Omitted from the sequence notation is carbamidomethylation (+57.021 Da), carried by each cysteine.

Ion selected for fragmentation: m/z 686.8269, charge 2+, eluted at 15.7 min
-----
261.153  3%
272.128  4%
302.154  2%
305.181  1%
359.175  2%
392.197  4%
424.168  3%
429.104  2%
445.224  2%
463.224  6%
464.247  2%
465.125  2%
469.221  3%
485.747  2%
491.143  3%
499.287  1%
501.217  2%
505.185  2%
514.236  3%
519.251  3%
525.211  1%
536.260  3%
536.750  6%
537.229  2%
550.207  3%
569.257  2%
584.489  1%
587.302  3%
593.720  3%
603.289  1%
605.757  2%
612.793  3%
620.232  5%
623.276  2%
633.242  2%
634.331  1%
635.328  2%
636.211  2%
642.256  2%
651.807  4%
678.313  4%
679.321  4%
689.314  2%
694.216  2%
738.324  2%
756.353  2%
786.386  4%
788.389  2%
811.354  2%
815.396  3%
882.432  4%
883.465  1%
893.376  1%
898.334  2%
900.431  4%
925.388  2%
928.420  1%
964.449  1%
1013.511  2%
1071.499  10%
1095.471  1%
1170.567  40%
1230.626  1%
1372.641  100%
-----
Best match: AMVGNNVSHAMNK
Certainty: near certain, 99%
Modifications: none
Calculated monoisotopic mass: 1371.6387 Da
Precursor error: +0.4 ppm
Explained intensity: 65%
Backbone bonds with an ion: 8 of 12
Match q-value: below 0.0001
Species: Flavobacterium johnsoniae
Precursor neutral mass: 1371.639 Da
Residues whose order the peaks leave open: A1-M2, V7-H9, N12-K13
Peaks accounted for: y2 = 261.153; b3 = 302.154; b4 = 359.175; y3 = 392.197; y4-18 = 445.224; y4 = 463.224; y10^2 = 536.260; b6-18 = 569.257; prec-17^2 = 678.313; y7 = 786.386; y8-18 = 882.432; b9-17 = 893.376; y8 = 900.431; b10-17 = 964.449; y10 = 1071.499; b11-17 = 1095.471; y11 = 1170.567; prec = 1372.641

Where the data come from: Species: Flavobacterium johnsoniae. The sample: medium: CYE medium. Enzyme used for proteolysis: trypsin. Instrument for these spectra: timsTOF Pro.